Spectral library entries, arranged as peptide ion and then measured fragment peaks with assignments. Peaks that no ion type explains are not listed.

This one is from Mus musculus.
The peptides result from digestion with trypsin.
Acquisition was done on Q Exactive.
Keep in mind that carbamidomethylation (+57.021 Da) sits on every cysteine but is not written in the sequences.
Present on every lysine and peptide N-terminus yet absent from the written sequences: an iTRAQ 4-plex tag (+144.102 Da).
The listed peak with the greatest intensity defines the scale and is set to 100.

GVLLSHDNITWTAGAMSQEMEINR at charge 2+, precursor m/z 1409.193
175.118 [15] y_1,
202.130 [15] b_1,
273.204 [29] a_2,
301.199 [60] b_2,
386.289 [26] a_3,
402.243 [9] y_3,
414.282 [100] b_3,
527.369 [33] b_4,
596.389 [17] b_5-H2O,
614.400 [17] b_5,
662.333 [15] y_5,
980.533 [13] b_8,
1093.602 [25] b_9,
1265.563 [25] y_11,
1437.658 [11] y_13
Conf.: confident, 99%

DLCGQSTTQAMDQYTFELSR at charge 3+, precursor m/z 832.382
101.071 [6] imm Q,
120.081 [5] imm F,
136.076 [100] imm Y,
145.109 [8] cleaved tag,
158.092 [14] y_1-NH3,
175.119 [83] y_1,
230.113 [8] internal-TQ,
260.134 [10] b_1,
262.151 [7] y_2,
373.220 [9] b_2,
375.234 [10] y_3,
533.251 [12] b_3,
590.273 [12] b_4,
651.346 [9] y_5,
690.335 [6] a_5,
718.332 [24] b_5,
752.396 [15] y_6,
787.352 [12] b_6-H2O,
805.361 [9] b_6,
888.396 [7] b_7-H2O,
915.456 [14] y_7,
989.448 [5] b_8-H2O,
1026.489 [7] y_8-NH3,
1043.517 [11] y_8,
1158.537 [9] y_9,
1289.584 [7] y_10,
1360.616 [6] y_11
Conf.: confident, 99%

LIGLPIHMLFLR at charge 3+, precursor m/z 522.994
110.071 [75] imm H,
120.081 [19] imm F,
145.108 [20] cleaved tag,
175.119 [32] y_1,
258.193 [9] b_1,
269.107 [10] internal-HM,
271.176 [9] y_2-NH3,
284.196 [8] internal-IGL,
288.203 [6] y_2,
408.731 [33] y_6^2,
418.246 [7] y_3-NH3,
428.299 [50] b_3,
435.272 [13] y_3,
444.794 [15] b_7^2,
513.389 [27] a_4,
513.802 [7] y_8^2,
541.384 [100] b_4,
548.355 [39] y_4,
638.437 [9] b_5,
679.397 [79] y_5,
751.524 [15] b_6,
816.457 [44] y_6,
1026.590 [16] y_8
Conf.: confident, 99%